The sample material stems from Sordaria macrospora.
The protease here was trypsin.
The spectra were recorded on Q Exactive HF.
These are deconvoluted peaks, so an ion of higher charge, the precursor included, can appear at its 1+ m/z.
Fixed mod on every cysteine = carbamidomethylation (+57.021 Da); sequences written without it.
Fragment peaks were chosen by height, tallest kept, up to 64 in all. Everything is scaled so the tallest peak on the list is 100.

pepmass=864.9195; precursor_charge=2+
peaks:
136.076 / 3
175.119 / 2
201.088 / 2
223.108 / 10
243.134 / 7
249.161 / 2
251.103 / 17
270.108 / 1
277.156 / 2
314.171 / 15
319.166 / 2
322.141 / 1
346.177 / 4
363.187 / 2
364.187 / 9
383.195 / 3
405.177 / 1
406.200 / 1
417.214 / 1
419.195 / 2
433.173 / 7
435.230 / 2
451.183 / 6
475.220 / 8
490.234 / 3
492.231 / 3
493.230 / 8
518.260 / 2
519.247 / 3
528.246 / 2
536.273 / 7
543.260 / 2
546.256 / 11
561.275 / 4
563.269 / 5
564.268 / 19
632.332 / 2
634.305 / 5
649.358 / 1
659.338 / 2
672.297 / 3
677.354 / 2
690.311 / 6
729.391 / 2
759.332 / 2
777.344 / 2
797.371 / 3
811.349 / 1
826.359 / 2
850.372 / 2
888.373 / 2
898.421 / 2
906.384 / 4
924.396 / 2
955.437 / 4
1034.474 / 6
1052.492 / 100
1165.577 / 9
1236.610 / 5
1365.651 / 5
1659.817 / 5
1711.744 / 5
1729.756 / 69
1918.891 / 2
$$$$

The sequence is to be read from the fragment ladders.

The precursor has m/z 864.9195 and charge 2+, which gives a neutral mass of 1727.824 Da.

y series read C-terminus first; origin at water plus a proton (19.018):
y? 363.187: +344.169 = an open gap
y? 492.231: +129.044 = E
y? 563.269: +71.038 = A
y? 634.305: +71.036 = A
y? 797.371: +163.066 = Y
y? 898.421: +101.050 = T
y? 955.437: +57.016 = G
y? 1052.492: +97.055 = P
y? 1165.577: +113.085 = L/I
y? 1236.610: +71.033 = A
y? 1365.651: +129.041 = E
Between the last y ion and the whole peptide (MH+): 363.18 = an open gap

b series, read from the N-terminus, starting from a proton (1.007):
b2 251.103: +250.096 = a gap consistent with S + Y
b3 364.187: +113.084 = L/I
b4 493.230: +129.043 = E
b5 564.268: +71.038 = A
b6 677.354: +113.086 = L/I

What the steps support is (250.096 Da)LEALPGTYAAE(344.169 Da); they leave the rest open. Any L could be I.

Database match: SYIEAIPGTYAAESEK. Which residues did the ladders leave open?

250.096 = SY (calculated 250.095)
344.169 = SEK (calculated 344.170)
Total: 1727.825 Da calculated, 1727.824 Da from the precursor.

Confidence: almost certain, 99%
Fragment assignments: y3 at 363.187, y4 at 492.231, y5 at 563.269, y6 at 634.305, y7 at 797.371, y8 at 898.421, y9 at 955.437, y10 at 1052.492, y11 at 1165.577, y12 at 1236.610, y13 at 1365.651, b2 at 251.103, b3 at 364.187, b4 at 493.230, b5 at 564.268, b6 at 677.354, y10-H2O at 1034.474, b3-H2O at 346.177, b4-H2O at 475.220, b5-H2O at 546.256, b6-H2O at 659.338, a2 at 223.108, a5 at 536.273, a6 at 649.358, int. EA at 201.088, int. IE at 243.134, int. YI-CO at 249.161, int. YI at 277.156, int. IEA at 314.171, int. GTY at 322.141, int. YIE at 406.200, int. PGTY at 419.195, int. PGTYA at 490.234, imm. Y at 136.076